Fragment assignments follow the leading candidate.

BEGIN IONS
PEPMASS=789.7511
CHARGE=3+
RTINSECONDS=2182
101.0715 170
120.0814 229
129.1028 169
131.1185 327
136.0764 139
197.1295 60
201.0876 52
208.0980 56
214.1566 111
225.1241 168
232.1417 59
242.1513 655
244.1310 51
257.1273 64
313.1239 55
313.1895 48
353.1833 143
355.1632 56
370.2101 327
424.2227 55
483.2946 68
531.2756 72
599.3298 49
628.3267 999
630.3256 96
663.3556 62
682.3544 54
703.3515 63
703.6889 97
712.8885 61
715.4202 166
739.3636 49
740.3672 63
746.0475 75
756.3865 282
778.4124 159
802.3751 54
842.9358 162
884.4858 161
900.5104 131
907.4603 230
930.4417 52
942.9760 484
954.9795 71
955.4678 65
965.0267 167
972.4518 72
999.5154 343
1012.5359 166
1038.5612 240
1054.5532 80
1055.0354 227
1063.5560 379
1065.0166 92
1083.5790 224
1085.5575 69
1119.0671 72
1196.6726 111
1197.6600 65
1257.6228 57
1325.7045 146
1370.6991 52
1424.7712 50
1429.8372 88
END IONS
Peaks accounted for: y2 at 232.1417 | y5 at 531.2756 | y6 at 628.3267 | y7 at 756.3865 | y8 at 884.4858 | y9 at 1012.5359 | y10 at 1083.5790 | y11 at 1196.6726 | y12 at 1325.7045 | y12^2+ at 663.3556 | y13 at 1424.7712 | y13^2+ at 712.8885 | y14^2+ at 778.4124 | y15^2+ at 842.9358 | y16^2+ at 907.4603 | y17^2+ at 942.9760 | y18^2+ at 999.5154 | y19^2+ at 1063.5560 | b2 at 242.1513 | b3 at 370.2101 | b4 at 483.2946 | y7-NH3 at 739.3636 | y19-H2O^2+ at 1054.5532 | y19-NH3^2+ at 1055.0354 | y20-NH3^2+ at 1119.0671 | b2-NH3 at 225.1241 | b3-NH3 at 353.1833 | a2 at 214.1566 | internal AE at 201.0876 | internal QQ at 257.1273 | internal QLA at 313.1895 | imm. Q at 101.0715
Rank 1: LQQLAEEMVELAQKQPPAMGR
Certainty: 0.99
PTMs: none
Calculated mass: 2366.2086 Da
Bond coverage: 16 of 20
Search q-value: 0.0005

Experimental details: Sample origin: Desulfofundulus sp. TPOSR. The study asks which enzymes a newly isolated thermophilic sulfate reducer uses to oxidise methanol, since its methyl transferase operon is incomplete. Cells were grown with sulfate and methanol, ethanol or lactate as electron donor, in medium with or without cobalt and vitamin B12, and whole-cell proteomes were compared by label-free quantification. Sample conditions: strain: TPOSR (DSM 110707); genome: GCF_011393055.1; material: cells; treatment: methanol (20 mM) as electron donor; time: mid-exponential phase. The proteins underwent trypsin digestion. Instrument and fragmentation method: Orbitrap Exploris 480, HCD.